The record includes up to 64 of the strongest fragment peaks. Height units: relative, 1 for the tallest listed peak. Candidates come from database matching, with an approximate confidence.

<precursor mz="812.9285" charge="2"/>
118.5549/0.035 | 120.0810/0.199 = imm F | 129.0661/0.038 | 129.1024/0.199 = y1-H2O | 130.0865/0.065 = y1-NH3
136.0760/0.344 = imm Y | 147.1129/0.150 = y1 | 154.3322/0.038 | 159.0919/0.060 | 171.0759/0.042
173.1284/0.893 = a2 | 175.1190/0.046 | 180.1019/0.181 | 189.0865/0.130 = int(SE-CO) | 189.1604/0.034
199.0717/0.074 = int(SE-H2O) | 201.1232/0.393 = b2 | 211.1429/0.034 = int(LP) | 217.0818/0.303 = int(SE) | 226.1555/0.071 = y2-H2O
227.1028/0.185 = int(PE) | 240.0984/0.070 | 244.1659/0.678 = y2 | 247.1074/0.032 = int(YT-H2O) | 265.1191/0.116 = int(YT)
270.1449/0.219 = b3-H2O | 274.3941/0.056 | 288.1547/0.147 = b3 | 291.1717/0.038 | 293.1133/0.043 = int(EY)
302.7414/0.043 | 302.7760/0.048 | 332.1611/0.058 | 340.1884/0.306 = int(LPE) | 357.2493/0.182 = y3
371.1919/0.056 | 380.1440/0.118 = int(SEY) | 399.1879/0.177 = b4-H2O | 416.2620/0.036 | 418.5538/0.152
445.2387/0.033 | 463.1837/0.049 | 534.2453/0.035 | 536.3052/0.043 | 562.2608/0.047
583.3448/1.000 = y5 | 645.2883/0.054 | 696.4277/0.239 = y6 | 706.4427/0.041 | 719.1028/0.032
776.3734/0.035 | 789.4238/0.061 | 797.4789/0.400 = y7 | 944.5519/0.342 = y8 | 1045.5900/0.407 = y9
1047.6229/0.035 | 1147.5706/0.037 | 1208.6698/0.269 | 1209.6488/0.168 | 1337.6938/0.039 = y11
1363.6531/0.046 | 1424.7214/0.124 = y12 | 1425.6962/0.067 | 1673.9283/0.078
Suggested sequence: SLSEYTFTLPELPK
Estimated confidence: firm, 99%
Not ruled out: nothing close
Mods: none | Chemical formula: C76H117N15O24 | Monoisotopic mass: 1623.8396 Da | Intensity explained: 78% | Backbone bonds with an ion: 10 of 13 | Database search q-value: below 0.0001 | Protein match: Klaroid, isoform D (koi, A1Z6Q0) | Organism: Drosophila melanogaster | Observed mass: 1623.842 Da | Order not fixed by the main ion series: S1-L2, E4-Y5, P10-E11

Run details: Sample origin: Drosophila melanogaster. Sample conditions: material: flight muscle. Cleavage enzyme: trypsin. Spectra were acquired by HCD fragmentation; the instrument was Q Exactive HF.